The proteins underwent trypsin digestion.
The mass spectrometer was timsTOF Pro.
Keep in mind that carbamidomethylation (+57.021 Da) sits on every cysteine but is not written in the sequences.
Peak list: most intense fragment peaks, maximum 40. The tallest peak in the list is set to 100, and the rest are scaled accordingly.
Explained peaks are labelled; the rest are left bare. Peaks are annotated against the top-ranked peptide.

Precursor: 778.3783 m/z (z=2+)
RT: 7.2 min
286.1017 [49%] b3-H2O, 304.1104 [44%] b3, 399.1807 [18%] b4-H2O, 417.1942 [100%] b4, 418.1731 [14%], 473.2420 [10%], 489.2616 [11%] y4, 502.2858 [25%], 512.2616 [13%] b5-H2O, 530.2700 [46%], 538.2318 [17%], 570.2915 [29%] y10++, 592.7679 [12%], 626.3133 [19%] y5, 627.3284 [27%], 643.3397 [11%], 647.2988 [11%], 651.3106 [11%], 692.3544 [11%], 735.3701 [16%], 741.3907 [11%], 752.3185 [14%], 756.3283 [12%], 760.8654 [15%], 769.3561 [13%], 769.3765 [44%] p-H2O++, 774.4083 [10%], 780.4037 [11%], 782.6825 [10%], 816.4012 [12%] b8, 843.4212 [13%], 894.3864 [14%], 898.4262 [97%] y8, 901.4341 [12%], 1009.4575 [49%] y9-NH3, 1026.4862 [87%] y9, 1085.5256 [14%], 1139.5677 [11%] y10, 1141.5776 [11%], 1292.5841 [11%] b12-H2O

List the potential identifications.
SSELIQGTNHQDVK (confident)

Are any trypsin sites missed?
Missed sites: 0.